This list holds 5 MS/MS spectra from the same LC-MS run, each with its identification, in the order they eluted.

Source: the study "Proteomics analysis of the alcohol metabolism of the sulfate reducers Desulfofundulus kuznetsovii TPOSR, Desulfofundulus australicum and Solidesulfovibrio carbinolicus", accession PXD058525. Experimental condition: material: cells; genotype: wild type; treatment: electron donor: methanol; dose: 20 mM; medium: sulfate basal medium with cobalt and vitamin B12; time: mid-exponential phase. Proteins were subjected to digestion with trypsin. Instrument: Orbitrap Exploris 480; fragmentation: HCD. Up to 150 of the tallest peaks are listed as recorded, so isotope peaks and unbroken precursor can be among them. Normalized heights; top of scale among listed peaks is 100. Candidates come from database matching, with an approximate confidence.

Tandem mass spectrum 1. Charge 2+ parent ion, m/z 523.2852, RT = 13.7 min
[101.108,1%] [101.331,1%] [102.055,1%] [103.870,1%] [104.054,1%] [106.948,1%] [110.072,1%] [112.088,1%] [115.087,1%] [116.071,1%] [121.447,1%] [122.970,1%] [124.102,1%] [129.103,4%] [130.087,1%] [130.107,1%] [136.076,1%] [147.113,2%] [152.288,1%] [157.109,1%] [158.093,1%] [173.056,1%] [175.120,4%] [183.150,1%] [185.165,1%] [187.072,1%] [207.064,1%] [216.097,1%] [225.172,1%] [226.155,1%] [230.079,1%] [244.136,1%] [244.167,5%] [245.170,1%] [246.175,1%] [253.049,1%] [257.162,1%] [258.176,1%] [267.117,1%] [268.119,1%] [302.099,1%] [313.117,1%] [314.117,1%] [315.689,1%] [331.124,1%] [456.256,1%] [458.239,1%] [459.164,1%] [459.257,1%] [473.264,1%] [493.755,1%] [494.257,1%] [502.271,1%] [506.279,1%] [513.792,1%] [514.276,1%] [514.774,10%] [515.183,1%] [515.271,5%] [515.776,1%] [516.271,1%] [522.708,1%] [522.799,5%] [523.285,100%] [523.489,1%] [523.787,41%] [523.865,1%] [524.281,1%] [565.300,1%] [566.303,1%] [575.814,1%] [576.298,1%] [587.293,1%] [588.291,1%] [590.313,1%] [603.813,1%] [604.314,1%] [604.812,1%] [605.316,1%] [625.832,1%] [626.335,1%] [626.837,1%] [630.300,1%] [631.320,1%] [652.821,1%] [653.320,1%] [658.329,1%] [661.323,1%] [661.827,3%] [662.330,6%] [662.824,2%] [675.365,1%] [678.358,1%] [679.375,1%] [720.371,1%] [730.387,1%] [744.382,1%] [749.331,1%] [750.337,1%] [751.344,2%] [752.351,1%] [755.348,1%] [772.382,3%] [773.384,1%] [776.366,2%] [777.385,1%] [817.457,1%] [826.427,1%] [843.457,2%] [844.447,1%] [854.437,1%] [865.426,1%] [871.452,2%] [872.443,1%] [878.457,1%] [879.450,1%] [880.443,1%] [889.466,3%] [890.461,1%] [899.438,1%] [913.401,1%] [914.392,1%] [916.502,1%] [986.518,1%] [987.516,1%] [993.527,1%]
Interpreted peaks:
* 102.055 = immonium E
* 104.054 = immonium M
* 112.088 = immonium R-NH3
* 157.109 = y(1)-H2O
* 158.093 = y(1)-NH3
* 175.120 = y(1)
* 257.162 = y(2)-NH3
* 456.256 = b(4)
* 514.276 = parent-H2O²⁺
* 514.774 = parent-NH3²⁺
* 515.271 = parent-NH3²⁺ 13C
* 515.776 = parent-NH3²⁺ 13C2
* 523.285 = parent²⁺
* 523.787 = parent²⁺ 13C
* 587.293 = b(5)
* 588.291 = b(5) 13C
* 590.313 = y(5)
* 658.329 = b(6)
* 744.382 = a(7)
* 755.348 = b(7)-NH3
* 772.382 = b(7)
* 773.384 = b(7) 13C
* 776.366 = y(7)
* 843.457 = a(8)
* 854.437 = b(8)-NH3
* 871.452 = b(8)
* 872.443 = y(8)-NH3
* 889.466 = y(8)
* 890.461 = y(8) 13C
Plausible peptides:
#1 RLGEMANVR, 0.99
Stretches of unproven order: G3-E4

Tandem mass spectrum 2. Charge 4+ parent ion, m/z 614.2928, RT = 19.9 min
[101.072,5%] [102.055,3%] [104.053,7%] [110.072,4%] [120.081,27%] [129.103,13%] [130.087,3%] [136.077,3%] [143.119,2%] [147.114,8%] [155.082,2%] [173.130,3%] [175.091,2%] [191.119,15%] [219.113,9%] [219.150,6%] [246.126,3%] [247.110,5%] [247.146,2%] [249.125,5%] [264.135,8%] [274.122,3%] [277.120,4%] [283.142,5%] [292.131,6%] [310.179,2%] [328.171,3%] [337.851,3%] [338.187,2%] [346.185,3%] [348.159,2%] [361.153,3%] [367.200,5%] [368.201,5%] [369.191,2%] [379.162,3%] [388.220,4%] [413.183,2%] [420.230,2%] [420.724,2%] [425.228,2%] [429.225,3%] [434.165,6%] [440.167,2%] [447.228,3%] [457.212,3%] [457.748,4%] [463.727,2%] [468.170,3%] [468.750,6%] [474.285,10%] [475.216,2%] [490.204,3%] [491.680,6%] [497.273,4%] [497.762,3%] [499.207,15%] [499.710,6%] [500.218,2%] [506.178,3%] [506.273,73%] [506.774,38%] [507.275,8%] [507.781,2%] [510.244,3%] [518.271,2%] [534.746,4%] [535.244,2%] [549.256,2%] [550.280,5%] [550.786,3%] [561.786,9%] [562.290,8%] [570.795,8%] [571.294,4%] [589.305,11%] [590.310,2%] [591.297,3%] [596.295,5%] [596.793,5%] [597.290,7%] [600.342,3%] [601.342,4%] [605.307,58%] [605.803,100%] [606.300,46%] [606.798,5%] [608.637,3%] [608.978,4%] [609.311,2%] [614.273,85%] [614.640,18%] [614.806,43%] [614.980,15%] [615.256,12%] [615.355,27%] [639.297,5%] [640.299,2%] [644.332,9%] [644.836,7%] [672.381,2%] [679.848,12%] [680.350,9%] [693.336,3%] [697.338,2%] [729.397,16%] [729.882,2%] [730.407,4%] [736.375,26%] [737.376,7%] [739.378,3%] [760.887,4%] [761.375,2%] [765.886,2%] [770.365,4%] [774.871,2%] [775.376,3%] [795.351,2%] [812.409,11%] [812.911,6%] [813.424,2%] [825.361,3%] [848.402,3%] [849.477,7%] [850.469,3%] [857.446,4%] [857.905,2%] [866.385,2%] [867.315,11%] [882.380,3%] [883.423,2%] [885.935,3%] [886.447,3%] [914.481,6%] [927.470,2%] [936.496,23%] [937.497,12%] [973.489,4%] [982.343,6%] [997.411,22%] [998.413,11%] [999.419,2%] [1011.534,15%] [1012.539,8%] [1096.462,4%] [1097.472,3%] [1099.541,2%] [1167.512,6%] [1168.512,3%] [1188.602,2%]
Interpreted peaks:
* 101.072 = immonium Q
* 102.055 = immonium E
* 104.053 = immonium M
* 110.072 = immonium H
* 120.081 = immonium F
* 129.103 = y(1)-H2O
* 130.087 = y(1)-NH3
* 147.114 = y(1)
* 175.091 = a(2)
* 283.142 = internal PGQ
* 337.851 = y(11)³⁺
* 338.187 = y(11)³⁺ 13C
* 348.159 = internal AFE
* 379.162 = b(4)-H2O
* 388.220 = y(4)
* 413.183 = b(8)²⁺
* 420.230 = y(9)-H2O²⁺
* 420.724 = y(9)-NH3²⁺
* 447.228 = internal VAFE
* 457.748 = y(10)²⁺
* 490.204 = b(10)-H2O²⁺
* 497.273 = y(11)-H2O²⁺
* 497.762 = y(11)-NH3²⁺
* 499.207 = b(10)²⁺
* 499.710 = b(10)²⁺ 13C
* 506.273 = y(11)²⁺
* 506.774 = y(11)²⁺ 13C
* 507.275 = y(11)²⁺ 13C2
* 507.781 = y(11)²⁺ 13C3
* 510.244 = b(5)
* 561.786 = y(12)-H2O²⁺
* 562.290 = y(12)-H2O²⁺ 13C
* 570.795 = y(12)²⁺
* 571.294 = y(12)²⁺ 13C
* 601.342 = y(6)
* 639.297 = b(6)
* 640.299 = b(6) 13C
* 644.332 = y(13)²⁺
* 644.836 = y(13)²⁺ 13C
* 672.381 = y(7)
* 679.848 = y(14)²⁺
* 680.350 = y(14)²⁺ 13C
* 729.397 = y(8)
* 730.407 = y(8) 13C
* 825.361 = b(8)
* 882.380 = b(9)
* 914.481 = y(10)
* 997.411 = b(10)
* 998.413 = b(10) 13C
* 999.419 = b(10) 13C2
* 1011.534 = y(11)
* 1012.539 = y(11) 13C
* 1096.462 = b(11)
* 1097.472 = b(11) 13C
* 1167.512 = b(12)
* 1168.512 = b(12) 13C
Plausible peptides:
#1 MAGHLEGEGDVAFEPGQGAGRPGSK, 0.99
Stretches of unproven order: M1-L5, G7-E8, G16-Q17, G20-R21, P22-S24
Likely also present: QYSIFDKNGR [z=2] - b(2) 292.131, y(3) 346.185, y(5) 589.305, y(6) 736.375, y(8) 936.496

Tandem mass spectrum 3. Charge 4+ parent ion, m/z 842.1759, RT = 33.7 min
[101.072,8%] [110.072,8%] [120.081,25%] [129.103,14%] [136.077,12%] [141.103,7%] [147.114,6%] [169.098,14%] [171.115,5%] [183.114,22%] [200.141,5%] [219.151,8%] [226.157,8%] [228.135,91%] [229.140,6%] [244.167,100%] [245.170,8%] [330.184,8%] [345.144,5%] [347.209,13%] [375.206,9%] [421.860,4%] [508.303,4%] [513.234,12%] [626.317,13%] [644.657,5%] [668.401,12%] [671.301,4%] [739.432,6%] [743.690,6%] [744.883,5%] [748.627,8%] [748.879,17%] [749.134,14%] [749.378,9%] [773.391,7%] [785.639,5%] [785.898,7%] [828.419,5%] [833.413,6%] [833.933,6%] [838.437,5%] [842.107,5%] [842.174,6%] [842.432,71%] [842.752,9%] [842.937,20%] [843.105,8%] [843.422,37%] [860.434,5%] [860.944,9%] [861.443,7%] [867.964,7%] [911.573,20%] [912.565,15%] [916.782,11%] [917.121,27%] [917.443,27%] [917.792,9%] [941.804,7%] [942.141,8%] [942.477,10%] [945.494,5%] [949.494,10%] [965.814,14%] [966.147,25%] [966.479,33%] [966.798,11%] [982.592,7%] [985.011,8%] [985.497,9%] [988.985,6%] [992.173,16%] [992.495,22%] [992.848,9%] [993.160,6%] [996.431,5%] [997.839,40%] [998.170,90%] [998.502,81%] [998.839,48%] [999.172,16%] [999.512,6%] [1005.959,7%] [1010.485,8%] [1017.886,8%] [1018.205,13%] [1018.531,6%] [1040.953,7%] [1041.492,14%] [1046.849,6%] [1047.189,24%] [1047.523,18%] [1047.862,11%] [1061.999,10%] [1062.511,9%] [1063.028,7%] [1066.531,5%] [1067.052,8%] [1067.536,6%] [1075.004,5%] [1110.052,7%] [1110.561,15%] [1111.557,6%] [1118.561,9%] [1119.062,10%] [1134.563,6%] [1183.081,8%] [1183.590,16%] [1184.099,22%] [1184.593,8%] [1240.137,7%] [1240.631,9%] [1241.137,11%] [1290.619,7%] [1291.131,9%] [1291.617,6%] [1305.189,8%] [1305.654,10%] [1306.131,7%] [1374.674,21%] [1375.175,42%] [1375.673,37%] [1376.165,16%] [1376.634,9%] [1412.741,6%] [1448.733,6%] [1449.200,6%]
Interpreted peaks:
* 101.072 = a(2)
* 110.072 = immonium H
* 120.081 = immonium F
* 129.103 = y(1)-H2O
* 136.077 = immonium Y
* 147.114 = y(1)
* 200.141 = a(3)
* 226.157 = y(2)-H2O
* 228.135 = b(3)
* 229.140 = b(3) 13C
* 244.167 = y(2)
* 245.170 = y(2) 13C
* 345.144 = internal SQE
* 347.209 = a(4)
* 375.206 = b(4)
* 513.234 = internal PASQE
* 626.317 = internal PASQEL
* 668.401 = internal PTLKLD
* 842.174 = parent⁴⁺
* 867.964 = y(16)²⁺
* 911.573 = y(8)
* 941.804 = y(25)³⁺
* 942.141 = y(25)³⁺ 13C
* 942.477 = y(25)³⁺ 13C2
* 949.494 = y(17)²⁺
* 982.592 = y(9)
* 985.011 = y(18)²⁺
* 997.839 = y(27)³⁺
* 998.170 = y(27)³⁺ 13C
* 998.502 = y(27)³⁺ 13C2
* 998.839 = y(27)³⁺ 13C3
* 1041.492 = b(29)³⁺
* 1046.849 = y(28)³⁺
* 1066.531 = y(19)²⁺
* 1110.052 = y(20)²⁺
* 1110.561 = y(20)²⁺ 13C
* 1183.590 = y(21)²⁺
* 1184.099 = y(21)²⁺ 13C
* 1184.593 = y(21)²⁺ 13C2
* 1240.137 = y(22)²⁺
* 1240.631 = y(22)²⁺ 13C
* 1241.137 = y(22)²⁺ 13C2
* 1374.674 = b(26)-H2O²⁺
* 1375.175 = b(26)-NH3²⁺
* 1375.673 = b(26)-NH3²⁺ 13C
* 1376.165 = b(26)-NH3²⁺ 13C2
Plausible peptides:
#1 GAVFPASQELFSYAYGKEGEDHAPTLKLDPK, 0.90
Stretches of unproven order: G1-V3, P5-A6, S7-E9, G16-H22, P24-D29

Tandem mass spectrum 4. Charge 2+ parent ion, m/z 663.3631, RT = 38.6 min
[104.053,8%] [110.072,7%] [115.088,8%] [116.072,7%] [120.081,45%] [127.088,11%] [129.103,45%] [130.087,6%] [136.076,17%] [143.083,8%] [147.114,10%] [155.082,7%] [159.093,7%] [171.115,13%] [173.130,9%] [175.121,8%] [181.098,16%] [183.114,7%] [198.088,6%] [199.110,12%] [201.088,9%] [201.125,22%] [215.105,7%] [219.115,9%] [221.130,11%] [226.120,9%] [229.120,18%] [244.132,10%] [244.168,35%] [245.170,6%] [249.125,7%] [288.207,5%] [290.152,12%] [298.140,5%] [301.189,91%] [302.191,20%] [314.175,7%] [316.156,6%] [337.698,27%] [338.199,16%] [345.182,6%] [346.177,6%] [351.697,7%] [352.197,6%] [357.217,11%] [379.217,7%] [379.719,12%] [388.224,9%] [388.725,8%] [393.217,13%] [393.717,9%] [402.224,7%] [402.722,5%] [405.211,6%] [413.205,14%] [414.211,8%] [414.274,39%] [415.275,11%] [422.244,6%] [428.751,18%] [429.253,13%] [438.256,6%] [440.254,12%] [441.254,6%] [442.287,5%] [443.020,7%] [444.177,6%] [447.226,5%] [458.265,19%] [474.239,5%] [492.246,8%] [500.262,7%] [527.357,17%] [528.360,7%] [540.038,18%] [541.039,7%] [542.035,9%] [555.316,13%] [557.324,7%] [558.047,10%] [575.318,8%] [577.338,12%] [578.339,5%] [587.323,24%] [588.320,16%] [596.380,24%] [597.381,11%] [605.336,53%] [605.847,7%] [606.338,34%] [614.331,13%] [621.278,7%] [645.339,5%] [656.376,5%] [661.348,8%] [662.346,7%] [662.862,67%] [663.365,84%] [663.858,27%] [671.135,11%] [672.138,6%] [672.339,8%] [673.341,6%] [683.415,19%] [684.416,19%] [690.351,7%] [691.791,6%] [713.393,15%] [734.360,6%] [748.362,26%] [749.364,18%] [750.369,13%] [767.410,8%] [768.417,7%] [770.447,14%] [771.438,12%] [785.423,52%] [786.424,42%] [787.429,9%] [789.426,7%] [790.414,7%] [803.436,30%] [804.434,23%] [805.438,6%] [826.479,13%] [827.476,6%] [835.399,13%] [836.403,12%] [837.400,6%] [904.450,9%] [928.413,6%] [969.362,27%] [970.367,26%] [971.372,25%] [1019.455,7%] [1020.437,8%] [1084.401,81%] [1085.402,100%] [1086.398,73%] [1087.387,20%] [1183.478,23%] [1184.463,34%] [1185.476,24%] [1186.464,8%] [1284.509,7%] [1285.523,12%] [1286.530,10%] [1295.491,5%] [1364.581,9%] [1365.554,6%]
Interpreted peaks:
* 159.093 = immonium W
* 175.121 = y(1)
* 201.088 = b(2)
* 288.207 = y(2)
* 314.175 = b(3)
* 442.287 = y(4)
* 500.262 = b(4)
* 614.331 = y(6)
* 663.365 = parent²⁺
* 713.393 = y(7)
* 826.479 = y(8)
* 827.476 = y(8) 13C
Plausible peptides:
#1 AELWLVGDGPLR, 0.90
Stretches of unproven order: A1-E2, G7-D8, G9-P10

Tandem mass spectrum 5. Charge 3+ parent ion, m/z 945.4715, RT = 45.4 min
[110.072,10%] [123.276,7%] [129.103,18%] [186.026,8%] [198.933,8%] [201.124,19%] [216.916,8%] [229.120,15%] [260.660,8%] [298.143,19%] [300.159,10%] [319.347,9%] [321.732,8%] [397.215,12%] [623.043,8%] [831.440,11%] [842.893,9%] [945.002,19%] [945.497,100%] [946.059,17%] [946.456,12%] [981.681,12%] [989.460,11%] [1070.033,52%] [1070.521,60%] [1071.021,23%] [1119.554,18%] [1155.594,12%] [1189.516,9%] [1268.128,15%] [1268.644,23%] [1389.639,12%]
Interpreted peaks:
* 110.072 = immonium H
* 201.124 = a(2)
* 229.120 = b(2)
* 298.143 = internal APE
* 300.159 = b(3)
* 397.215 = b(4)
* 842.893 = y(17)²⁺
* 1070.033 = y(21)²⁺
* 1119.554 = y(22)²⁺
* 1268.128 = y(25)²⁺
* 1389.639 = y(14)
Plausible peptides:
#1 DIAPEAVPLMLTGHGDLDAAMAAVNEGR, 0.90
Stretches of unproven order: D1-I2, E5-A6, P8-L11, T12-H14, G15-R28